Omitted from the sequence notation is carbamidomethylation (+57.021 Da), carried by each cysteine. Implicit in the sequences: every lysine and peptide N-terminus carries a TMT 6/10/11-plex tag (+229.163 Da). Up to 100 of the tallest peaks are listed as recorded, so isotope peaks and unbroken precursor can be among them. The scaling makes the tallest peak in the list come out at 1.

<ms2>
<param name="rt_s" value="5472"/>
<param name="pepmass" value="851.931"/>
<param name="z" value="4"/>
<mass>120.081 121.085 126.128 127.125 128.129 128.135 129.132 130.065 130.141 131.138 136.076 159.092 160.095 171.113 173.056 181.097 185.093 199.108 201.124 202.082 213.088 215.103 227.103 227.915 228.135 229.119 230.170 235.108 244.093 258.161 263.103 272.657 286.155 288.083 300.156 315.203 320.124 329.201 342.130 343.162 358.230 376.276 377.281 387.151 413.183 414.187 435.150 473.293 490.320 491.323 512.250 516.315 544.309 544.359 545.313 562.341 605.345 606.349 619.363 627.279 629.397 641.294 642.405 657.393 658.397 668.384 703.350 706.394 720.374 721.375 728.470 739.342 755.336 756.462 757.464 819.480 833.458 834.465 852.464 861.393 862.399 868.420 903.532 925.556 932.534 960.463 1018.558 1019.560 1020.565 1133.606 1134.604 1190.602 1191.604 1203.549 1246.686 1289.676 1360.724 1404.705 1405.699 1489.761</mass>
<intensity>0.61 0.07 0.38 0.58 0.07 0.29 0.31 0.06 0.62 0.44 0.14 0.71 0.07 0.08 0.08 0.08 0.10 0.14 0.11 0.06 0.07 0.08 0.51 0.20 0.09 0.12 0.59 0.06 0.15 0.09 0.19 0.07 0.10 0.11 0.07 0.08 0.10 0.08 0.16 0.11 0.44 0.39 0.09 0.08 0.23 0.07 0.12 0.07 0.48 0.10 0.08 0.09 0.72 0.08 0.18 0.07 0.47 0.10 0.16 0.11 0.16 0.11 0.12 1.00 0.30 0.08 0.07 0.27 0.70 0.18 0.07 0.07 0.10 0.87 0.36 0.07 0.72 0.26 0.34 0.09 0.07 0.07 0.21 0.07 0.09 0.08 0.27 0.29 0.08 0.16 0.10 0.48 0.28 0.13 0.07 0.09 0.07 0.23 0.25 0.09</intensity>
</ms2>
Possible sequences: {"QWIVFDGDVDPEWVENLNSVLDDNK": "secure"}
Mods: only the fixed ones
Molecular formula: C148[13C]8H232N34[15N]2O49
Explained intensity: 87%
Cleavages seen: 20 of 24
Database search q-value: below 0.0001
Observed mass: 3403.695 Da
Peak annotations: Imm-F (120.081); Imm-F 13C (121.085); tag reporter (126.128); tag reporter (127.125); tag reporter (128.129); tag reporter (128.135); tag reporter (129.132); tag reporter (130.141); tag reporter (131.138); Imm-W (159.092); Imm-W 13C (160.095); internal-DG (173.056); internal-DP-CO (185.093); internal-PE-CO (199.108); internal-VE-CO (201.124); internal-NS (202.082); internal-DP (213.088); internal-DV (215.103); internal-PE (227.103); internal-NL (228.135); internal-VE (229.119); cleaved tag (230.170); internal-FD-CO (235.108); internal-EN (244.093); internal-WV-CO (258.161); internal-FD (263.103); internal-WV (286.155); internal-DGD (288.083); internal-FDG (320.124); internal-DPE (342.130); internal-VEN (343.162); b1 (358.230); y1 (376.276); y1 13C (377.281); internal-DGDV (387.151); internal-PEW (413.183); internal-PEW 13C (414.187); internal-FDGD (435.150); y2-NH3 (473.293); y2 (490.320); y2 13C (491.323); internal-PEWV (512.250); a2 (516.315); b2 (544.309); b2 13C (545.313); y3 (605.345); y3 13C (606.349); a3 (629.397); internal-PEWVE (641.294); b3 (657.393); b3 13C (658.397); y4-NH3 (703.350); y4 (720.374); y4 13C (721.375); a4 (728.470); internal-PEWVEN (755.336); b4 (756.462); b4 13C (757.464); y5 (833.458); y5 13C (834.465); b5 (903.532); y6 (932.534); b6 (1018.558); y7 (1019.560); y7 13C (1020.565); y8 (1133.606); y8 13C (1134.604); b8 (1190.602); b8 13C (1191.604); y9 (1246.686); b9 (1289.676); y10 (1360.724); b10 (1404.705); b10 13C (1405.699); y11 (1489.761)

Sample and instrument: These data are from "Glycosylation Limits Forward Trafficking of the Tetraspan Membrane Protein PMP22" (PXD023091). Organism(s): Homo sapiens. Recorded for this sample: strain: HEK293; material: cell lysate; treatment: anti-myc co-immunoprecipitation (PMP22 bait); extract: anti-myc immunoprecipitate; method: TMT 6-plex, MudPIT LC-MS/MS. Protein cleavage by trypsin. Note that fragmentation was by HCD.